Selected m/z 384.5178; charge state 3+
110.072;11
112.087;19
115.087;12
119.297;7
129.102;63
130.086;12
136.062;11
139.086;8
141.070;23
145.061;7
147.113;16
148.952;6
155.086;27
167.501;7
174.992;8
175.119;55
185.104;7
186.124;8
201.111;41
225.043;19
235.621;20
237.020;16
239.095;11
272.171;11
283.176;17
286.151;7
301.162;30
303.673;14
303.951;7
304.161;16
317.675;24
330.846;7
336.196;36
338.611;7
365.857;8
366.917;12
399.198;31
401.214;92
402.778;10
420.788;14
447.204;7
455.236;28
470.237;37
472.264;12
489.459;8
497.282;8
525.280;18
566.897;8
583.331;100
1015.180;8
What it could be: no peptide assigned

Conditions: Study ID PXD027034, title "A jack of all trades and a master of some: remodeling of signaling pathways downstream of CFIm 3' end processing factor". The sample originates from Homo sapiens. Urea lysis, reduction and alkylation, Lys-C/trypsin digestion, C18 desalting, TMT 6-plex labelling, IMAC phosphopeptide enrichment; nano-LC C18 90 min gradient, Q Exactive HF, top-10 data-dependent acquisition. Sample conditions: material: cultured cells (cell line). Note that the instrument was Q Exactive HF.